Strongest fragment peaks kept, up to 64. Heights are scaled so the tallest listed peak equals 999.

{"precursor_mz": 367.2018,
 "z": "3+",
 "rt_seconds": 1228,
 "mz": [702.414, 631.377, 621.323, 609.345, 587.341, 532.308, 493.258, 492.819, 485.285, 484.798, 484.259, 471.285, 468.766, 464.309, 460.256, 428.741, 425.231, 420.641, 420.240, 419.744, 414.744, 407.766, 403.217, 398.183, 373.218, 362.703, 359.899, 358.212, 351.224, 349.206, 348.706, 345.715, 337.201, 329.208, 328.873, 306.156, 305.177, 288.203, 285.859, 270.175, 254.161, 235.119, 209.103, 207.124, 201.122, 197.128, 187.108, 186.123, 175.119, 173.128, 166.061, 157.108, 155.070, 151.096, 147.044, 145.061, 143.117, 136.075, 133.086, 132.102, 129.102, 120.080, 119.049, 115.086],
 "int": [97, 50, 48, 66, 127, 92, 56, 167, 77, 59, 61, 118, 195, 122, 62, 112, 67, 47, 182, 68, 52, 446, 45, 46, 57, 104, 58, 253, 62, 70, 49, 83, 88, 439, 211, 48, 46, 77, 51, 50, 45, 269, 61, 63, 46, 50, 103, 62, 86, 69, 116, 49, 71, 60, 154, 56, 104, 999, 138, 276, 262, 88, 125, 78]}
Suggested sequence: YPHAVGKNTL, 99%
Modifications: none
Calculated mass: 1098.5822 Da
Precursor mass error: +1.3 ppm
Intensity explained: 27%
Taxon: Homo sapiens
Stretches of unproven order: G6-T9
Marked peaks:
- 136.075: imm(Y)
- 132.102: y1
- 468.766: y9++
- 420.240: y8++
- 702.414: y7
- 532.308: y5
- 460.256: y9-NH3++
- 631.377: y6
- 306.156: internal PHA
- 398.183: b3

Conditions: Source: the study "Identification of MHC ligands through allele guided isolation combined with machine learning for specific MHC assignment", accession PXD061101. Organism: Homo sapiens. W6/32 immunoprecipitation of MHC class I from CHAPS lysates, TFA elution, split onto C18 Sep-Pak with 5/20/35/50% ACN or sequential elution, C18 desalting; nanoLC (EASY-nLC 1200, C18-AQ, 44 min) on Orbitrap Exploris 480 / Q Exactive, DDA. The peptides under study were measured in the absence of a protease digestion step. Fragmented using HCD.